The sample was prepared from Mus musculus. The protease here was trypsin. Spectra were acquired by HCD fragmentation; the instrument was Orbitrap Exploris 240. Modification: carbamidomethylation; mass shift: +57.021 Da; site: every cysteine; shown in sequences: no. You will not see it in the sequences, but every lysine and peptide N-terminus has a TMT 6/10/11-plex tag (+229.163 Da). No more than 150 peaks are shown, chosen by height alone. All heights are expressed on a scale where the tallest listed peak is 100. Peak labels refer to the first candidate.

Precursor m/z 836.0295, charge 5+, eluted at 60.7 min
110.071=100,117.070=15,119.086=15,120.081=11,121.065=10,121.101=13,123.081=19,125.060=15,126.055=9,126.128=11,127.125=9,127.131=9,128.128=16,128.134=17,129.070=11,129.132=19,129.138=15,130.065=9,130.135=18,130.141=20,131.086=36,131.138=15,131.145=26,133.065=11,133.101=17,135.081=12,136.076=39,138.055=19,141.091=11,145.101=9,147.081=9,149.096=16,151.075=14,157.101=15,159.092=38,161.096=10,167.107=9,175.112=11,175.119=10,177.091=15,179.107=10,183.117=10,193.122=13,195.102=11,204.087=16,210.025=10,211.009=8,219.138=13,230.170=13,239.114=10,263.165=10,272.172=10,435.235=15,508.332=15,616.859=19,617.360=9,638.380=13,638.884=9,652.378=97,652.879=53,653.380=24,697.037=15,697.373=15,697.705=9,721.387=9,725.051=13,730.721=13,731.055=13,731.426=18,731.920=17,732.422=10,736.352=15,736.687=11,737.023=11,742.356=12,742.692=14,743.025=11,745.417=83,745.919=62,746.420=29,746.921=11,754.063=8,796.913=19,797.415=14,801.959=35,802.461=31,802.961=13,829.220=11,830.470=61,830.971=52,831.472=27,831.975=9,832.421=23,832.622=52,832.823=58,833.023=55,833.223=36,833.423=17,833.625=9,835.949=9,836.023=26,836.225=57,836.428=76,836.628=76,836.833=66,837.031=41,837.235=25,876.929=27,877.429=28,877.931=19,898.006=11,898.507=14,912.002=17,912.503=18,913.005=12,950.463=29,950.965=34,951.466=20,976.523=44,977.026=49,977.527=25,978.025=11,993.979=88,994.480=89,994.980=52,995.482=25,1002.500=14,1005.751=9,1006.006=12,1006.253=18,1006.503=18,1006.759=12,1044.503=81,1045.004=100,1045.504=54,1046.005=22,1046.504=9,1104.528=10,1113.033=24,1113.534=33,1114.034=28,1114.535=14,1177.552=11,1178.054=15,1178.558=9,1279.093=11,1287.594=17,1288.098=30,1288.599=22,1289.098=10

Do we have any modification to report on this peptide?
No modification to report.

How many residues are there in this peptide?
Its length is 31 residues.

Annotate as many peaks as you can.
175.119 y1 +R
272.172 y2 +P
435.235 y3 +Y
796.913 y13++
876.929 y14++ +C
950.463 y15++ +F
993.979 y16++ +S
1044.503 y17++ +T
1113.033 y18++ +H
742.356 y18+++
1177.552 y19++ +E
1287.594 y21++ +GY
508.332 b5++
616.859 b7++ +CG
652.378 b8++ +A
745.417 b9++ +W
801.959 b10++ +I
830.470 b11++ +G
912.002 b12++ +Y
976.523 b13++ +E
697.037 b14+++ +H
730.721 b15+++ +T
1002.500 y8-NH3
1279.093 y21-NH3++
832.421 parent-H2O^5
832.622 parent-NH3^5
836.023 parent^5
239.114 int(HT)
110.071 imm(H)
120.081 imm(F)
136.076 imm(Y)
159.092 imm(W)
230.170 tag ion
126.128 reporter ion
127.125 reporter ion
127.131 reporter ion
128.128 reporter ion
128.134 reporter ion
129.132 reporter ion
129.138 reporter ion
130.135 reporter ion
130.141 reporter ion
131.138 reporter ion
131.145 reporter ion
617.360 b7++ iso1
652.879 b8++ iso1
653.380 b8++ iso2
697.373 b14+++ iso1
697.705 b14+++ iso2
731.055 b15+++ iso1
742.692 y18+++ iso1
743.025 y18+++ iso2
745.919 b9++ iso1
746.420 b9++ iso2
746.921 b9++ iso3
797.415 y13++ iso1
802.461 b10++ iso1
802.961 b10++ iso2
830.971 b11++ iso1
831.472 b11++ iso2
831.975 b11++ iso3
832.823 parent-NH3^5 iso1
833.023 parent-NH3^5 iso2
833.223 parent-NH3^5 iso3
836.225 parent^5 iso1
836.428 parent^5 iso2
836.628 parent^5 iso3
877.429 y14++ iso1
877.931 y14++ iso2
912.503 b12++ iso1
913.005 b12++ iso2
950.965 y15++ iso1
951.466 y15++ iso2
977.026 b13++ iso1
977.527 b13++ iso2
978.025 b13++ iso3
994.480 y16++ iso1
994.980 y16++ iso2
995.482 y16++ iso3
1045.004 y17++ iso1
1045.504 y17++ iso2
1046.005 y17++ iso3
1113.534 y18++ iso1
1114.034 y18++ iso2
1114.535 y18++ iso3
1178.054 y19++ iso1
1178.558 y19++ iso2
1288.098 y21++ iso1
1288.599 y21++ iso2
1289.098 y21++ iso3

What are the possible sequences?
SLKVECGAWIGYEHTSFCGQQFILERGEYPR, probability 99%

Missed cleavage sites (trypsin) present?
The peptide has 2, after K3 and R26.